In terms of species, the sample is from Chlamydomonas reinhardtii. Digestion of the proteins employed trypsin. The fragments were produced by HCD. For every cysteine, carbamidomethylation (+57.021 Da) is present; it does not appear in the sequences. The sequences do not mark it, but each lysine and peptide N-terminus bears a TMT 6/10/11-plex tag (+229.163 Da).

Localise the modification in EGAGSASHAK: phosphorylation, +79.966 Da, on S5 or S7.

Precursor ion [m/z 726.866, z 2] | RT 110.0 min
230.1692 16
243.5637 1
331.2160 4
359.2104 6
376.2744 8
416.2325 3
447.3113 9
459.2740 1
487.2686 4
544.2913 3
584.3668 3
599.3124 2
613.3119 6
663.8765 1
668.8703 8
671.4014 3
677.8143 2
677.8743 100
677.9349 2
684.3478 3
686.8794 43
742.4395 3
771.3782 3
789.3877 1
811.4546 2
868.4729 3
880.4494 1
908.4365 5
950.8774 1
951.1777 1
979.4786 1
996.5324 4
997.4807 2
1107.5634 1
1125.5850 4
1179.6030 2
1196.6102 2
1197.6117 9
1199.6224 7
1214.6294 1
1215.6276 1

Judged by y4 at 671.4014 and y5 at 742.4395, the fit is to S5 and not to S7. The peptide is EGAGS[+79.9663]ASHAK; the site is S5.

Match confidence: 99%
Labelled peaks:
677.8743: prec-H3PO4^2
230.1692: tag ion
447.3113: y2
376.2744: y1
613.3119: b5-H3PO4
359.2104: b1
908.4365: b8-H3PO4
487.2686: b3
996.5324: y9-H3PO4
331.2160: a1
742.4395: y5
684.3478: b6-H3PO4
416.2325: b2
544.2913: b4
771.3782: b7-H3PO4
671.4014: y4
584.3668: y3
868.4729: y7-H3PO4
811.4546: y6-H3PO4
979.4786: b9-H3PO4
459.2740: a3